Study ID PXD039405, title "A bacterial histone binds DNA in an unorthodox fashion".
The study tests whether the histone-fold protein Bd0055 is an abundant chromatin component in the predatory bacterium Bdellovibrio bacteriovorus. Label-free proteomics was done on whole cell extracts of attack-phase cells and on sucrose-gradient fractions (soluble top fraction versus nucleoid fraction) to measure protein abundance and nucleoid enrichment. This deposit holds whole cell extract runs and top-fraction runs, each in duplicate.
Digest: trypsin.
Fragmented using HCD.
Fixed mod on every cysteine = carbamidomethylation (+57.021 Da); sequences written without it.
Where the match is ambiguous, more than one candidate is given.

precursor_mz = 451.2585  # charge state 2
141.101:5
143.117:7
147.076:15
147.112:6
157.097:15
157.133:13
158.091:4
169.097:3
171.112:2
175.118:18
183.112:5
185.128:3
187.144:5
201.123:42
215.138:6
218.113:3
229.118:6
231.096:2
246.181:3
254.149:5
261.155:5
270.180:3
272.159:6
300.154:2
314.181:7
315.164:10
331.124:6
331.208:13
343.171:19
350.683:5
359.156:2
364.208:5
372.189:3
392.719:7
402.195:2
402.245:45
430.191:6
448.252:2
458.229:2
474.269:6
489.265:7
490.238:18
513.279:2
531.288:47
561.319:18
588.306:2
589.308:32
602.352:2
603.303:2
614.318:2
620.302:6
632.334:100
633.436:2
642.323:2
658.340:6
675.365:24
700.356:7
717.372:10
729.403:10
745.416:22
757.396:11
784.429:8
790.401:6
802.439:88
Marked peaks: 632.334 is y6; 802.439 is y8; 531.288 is y5; 402.245 is y4; 745.416 is y7; 175.118 is y1; 157.097 is b2; 331.208 is y3; 784.429 is y8-H2O; 392.719 is y8-H2O²⁺; 314.181 is y3-NH3; 143.117 is int GL-CO; 215.138 is int LT; 272.159 is int GLT; 364.208 is y7-H2O²⁺; 187.144 is int LT-CO; 254.149 is int GLT-H2O; 158.091 is y1-NH3; 270.180 is b3; 513.279 is y5-H2O; 231.096 is int TE; 614.318 is y6-H2O; 171.112 is int GL; 359.156 is int TEAG
Call: VGLTEAGVR
Match probability: 0.50
Close rivals: VGITEAGVR (0.50)
These differ only by I and L, which have the same mass.
Precursor neutral mass: 900.502 Da